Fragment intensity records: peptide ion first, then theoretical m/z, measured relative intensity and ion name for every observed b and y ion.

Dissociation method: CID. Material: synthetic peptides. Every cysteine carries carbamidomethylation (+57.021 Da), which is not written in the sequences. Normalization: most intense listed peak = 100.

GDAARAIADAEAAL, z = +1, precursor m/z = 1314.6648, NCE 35
m/z: 471.231 abundance: 2.0 ion: b5; m/z: 655.352 abundance: 1.0 ion: b7
m/z: 726.389 abundance: 3.0 ion: b8; m/z: 841.416 abundance: 56.0 ion: b9
m/z: 1000.542 abundance: 2.0 ion: y10; m/z: 1041.496 abundance: 2.0 ion: b11
m/z: 1071.579 abundance: 3.0 ion: y11; m/z: 1112.533 abundance: 4.0 ion: b12
m/z: 1142.616 abundance: 100.0 ion: y12

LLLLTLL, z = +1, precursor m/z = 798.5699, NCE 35
m/z: 340.259 abundance: 7.0 ion: b3; m/z: 453.344 abundance: 7.0 ion: b4
m/z: 459.318 abundance: 3.0 ion: y4; m/z: 554.391 abundance: 37.0 ion: b5
m/z: 572.402 abundance: 6.0 ion: y5; m/z: 667.475 abundance: 100.0 ion: b6
m/z: 685.486 abundance: 8.0 ion: y6

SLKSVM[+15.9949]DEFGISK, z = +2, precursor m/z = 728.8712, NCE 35
m/z: 234.145 abundance: 12.0 ion: y2; m/z: 329.218 abundance: 6.0 ion: b3
m/z: 331.681 abundance: 3.0 ion: b6^2; m/z: 340.684 abundance: 3.0 ion: y6^2
m/z: 347.229 abundance: 5.0 ion: y3; m/z: 398.198 abundance: 7.0 ion: y7^2
m/z: 404.250 abundance: 10.0 ion: y4; m/z: 416.250 abundance: 13.0 ion: b4
m/z: 453.715 abundance: 5.0 ion: b8^2; m/z: 471.715 abundance: 3.0 ion: y8^2
m/z: 515.319 abundance: 14.0 ion: b5; m/z: 521.250 abundance: 2.0 ion: y9^2
m/z: 527.250 abundance: 49.0 ion: b9^2; m/z: 551.319 abundance: 22.0 ion: y5
m/z: 555.760 abundance: 7.0 ion: b10^2; m/z: 564.766 abundance: 4.0 ion: y10^2
m/z: 612.302 abundance: 15.0 ion: b11^2; m/z: 628.813 abundance: 100.0 ion: y11^2
m/z: 655.818 abundance: 4.0 ion: b12^2; m/z: 662.354 abundance: 11.0 ion: b6
m/z: 680.361 abundance: 29.0 ion: y6; m/z: 685.355 abundance: 33.0 ion: y12^2
m/z: 777.381 abundance: 20.0 ion: b7; m/z: 795.388 abundance: 13.0 ion: y7
m/z: 906.424 abundance: 10.0 ion: b8; m/z: 942.424 abundance: 27.0 ion: y8
m/z: 1041.492 abundance: 22.0 ion: y9; m/z: 1053.492 abundance: 6.0 ion: b9
m/z: 1110.514 abundance: 18.0 ion: b10; m/z: 1128.524 abundance: 79.0 ion: y10
m/z: 1223.598 abundance: 20.0 ion: b11; m/z: 1256.619 abundance: 6.0 ion: y11
m/z: 1310.630 abundance: 8.0 ion: b12

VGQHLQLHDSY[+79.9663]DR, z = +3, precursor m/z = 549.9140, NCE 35
m/z: 175.119 abundance: 7.8 ion: y1; m/z: 267.091 abundance: 3.3 ion: y3^2
m/z: 285.156 abundance: 3.3 ion: b3; m/z: 332.182 abundance: 1.1 ion: b6^2
m/z: 422.215 abundance: 8.9 ion: b4; m/z: 436.650 abundance: 33.3 ion: y6^2
m/z: 457.254 abundance: 30.0 ion: b8^2; m/z: 493.192 abundance: 15.6 ion: y7^2
m/z: 514.767 abundance: 37.8 ion: b9^2; m/z: 533.176 abundance: 15.6 ion: y3
m/z: 535.299 abundance: 15.6 ion: b5; m/z: 557.222 abundance: 2.2 ion: y8^2
m/z: 558.283 abundance: 1.1 ion: b10^2; m/z: 613.764 abundance: 47.8 ion: y9^2
m/z: 620.208 abundance: 25.6 ion: y4; m/z: 663.357 abundance: 8.9 ion: b6
m/z: 679.798 abundance: 3.3 ion: b11^2; m/z: 682.293 abundance: 100.0 ion: y10^2
m/z: 735.234 abundance: 56.6 ion: y5; m/z: 737.312 abundance: 54.4 ion: b12^2
m/z: 746.322 abundance: 7.8 ion: y11^2; m/z: 774.833 abundance: 33.3 ion: y12^2
m/z: 776.441 abundance: 18.9 ion: b7; m/z: 872.293 abundance: 10.0 ion: y6
m/z: 913.500 abundance: 2.2 ion: b8; m/z: 985.378 abundance: 3.3 ion: y7